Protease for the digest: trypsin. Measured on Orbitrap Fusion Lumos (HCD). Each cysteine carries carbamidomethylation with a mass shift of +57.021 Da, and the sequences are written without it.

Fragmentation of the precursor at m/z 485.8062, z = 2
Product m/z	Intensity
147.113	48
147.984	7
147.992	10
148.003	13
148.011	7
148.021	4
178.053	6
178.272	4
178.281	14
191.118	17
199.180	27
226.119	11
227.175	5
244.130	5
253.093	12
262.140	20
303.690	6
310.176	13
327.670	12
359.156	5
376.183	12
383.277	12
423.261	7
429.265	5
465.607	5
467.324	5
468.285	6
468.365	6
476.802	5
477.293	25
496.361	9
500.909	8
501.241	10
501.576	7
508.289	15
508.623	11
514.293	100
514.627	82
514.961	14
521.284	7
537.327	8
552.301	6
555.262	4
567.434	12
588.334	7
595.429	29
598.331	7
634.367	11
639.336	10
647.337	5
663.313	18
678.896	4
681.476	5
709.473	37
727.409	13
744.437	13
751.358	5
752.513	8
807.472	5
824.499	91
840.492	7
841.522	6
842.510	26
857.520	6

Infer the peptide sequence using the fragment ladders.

The precursor's neutral mass is 969.598 Da, given m/z 485.8062 and charge 2+.

y ions in order from the C-terminus, measured from water plus a proton (19.018):
y1 147.113: +128.095 = K
y2 262.140: +115.027 = D
y3 376.183: +114.043 = N
y5 588.334: +212.151 = a mass that would fit L/I + V
y6 744.437: +156.103 = R
y7 857.520: +113.083 = L/I
What is left from the last y ion to MH+: 113.09 = L/I

For the b series, read from the N-terminus and start from a proton (1.007):
b2 227.175: +226.168 = perhaps L/I + L/I
b3 383.277: +156.102 = R
b4 496.361: +113.084 = L/I
b5 595.429: +99.068 = V
b6 709.473: +114.044 = N
b7 824.499: +115.026 = D
Remainder from the last b ion to MH+ minus water: 128.10 = K

With a calculated mass of 969.597 Da, LIRLVNDK is the matched peptide. Caveat: nothing in these steps tells L from I.

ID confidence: very strong
Assigned peaks: 147.11 (y1); 262.14 (y2); 376.18 (y3); 588.33 (y5); 744.44 (y6); 857.52 (y7); 429.27 (y7^2); 227.18 (b2); 383.28 (b3); 496.36 (b4); 595.43 (b5); 709.47 (b6); 824.50 (b7); 244.13 (y2-H2O); 359.16 (y3-NH3); 727.41 (y6-NH3); 840.49 (y7-NH3); 807.47 (b7-NH3); 199.18 (a2); 468.37 (a4); 567.43 (a5); 681.48 (a6); 476.80 (precursor-H2O^2); 477.29 (precursor-NH3^2)